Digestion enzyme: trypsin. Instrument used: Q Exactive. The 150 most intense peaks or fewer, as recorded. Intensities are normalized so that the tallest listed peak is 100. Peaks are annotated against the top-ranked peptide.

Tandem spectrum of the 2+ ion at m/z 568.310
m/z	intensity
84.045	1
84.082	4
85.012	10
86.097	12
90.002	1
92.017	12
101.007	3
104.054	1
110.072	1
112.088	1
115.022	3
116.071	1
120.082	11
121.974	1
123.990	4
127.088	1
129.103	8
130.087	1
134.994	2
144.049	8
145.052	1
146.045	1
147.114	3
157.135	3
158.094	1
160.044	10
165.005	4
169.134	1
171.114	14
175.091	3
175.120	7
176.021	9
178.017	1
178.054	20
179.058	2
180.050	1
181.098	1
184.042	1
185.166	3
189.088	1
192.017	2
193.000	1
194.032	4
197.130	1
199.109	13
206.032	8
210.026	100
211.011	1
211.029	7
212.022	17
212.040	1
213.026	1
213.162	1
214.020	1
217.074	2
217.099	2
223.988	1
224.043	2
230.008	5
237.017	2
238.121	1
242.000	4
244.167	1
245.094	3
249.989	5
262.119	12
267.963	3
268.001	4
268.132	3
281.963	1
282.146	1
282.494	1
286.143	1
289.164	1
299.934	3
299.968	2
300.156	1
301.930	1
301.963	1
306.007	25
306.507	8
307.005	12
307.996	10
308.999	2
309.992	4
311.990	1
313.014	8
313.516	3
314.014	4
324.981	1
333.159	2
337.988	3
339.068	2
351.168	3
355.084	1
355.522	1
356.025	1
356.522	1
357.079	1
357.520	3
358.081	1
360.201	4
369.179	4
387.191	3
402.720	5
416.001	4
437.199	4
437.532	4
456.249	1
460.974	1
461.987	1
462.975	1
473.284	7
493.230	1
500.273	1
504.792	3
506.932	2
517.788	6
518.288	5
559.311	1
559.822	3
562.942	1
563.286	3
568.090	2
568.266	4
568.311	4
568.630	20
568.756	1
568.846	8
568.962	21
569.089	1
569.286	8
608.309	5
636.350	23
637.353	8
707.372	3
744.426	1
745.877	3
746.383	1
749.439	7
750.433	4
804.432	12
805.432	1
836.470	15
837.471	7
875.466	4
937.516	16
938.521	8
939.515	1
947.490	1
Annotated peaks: 175.120 [y1 +R] | 289.164 [y2 +N] | 360.201 [y3 +A] | 473.284 [y4 +L] | 636.350 [y5 +Y] | 749.439 [y6 +I] | 836.470 [y7 +S] | 937.516 [y8 +T] | 517.788 [y9++ +P] | 199.109 [b2 +TP] | 300.156 [b3 +T] | 387.191 [b4 +S] | 500.273 [b5 +I] | 158.094 [y1-NH3] | 181.098 [b2-H2O] | 282.146 [b3-H2O] | 369.179 [b4-H2O] | 171.114 [a2] | 559.311 [precursor-H2O++] | 568.311 [precursor++] | 268.132 [int(PTS-H2O)] | 286.143 [int(PTS)] | 86.097 [imm L/I] | 112.088 [imm R-NH3] | 518.288 [y9++ M+1] | 637.353 [y5 M+1] | 837.471 [y7 M+1] | 938.521 [y8 M+1] | 939.515 [y8 M+2]
Candidates:
#1 TPTSIYLANR, 0.99
Formula: C50H82N14O16
Theoretical neutral mass: 1134.6033 Da
Intensity explained: 24%
Residues the ladder does not order: none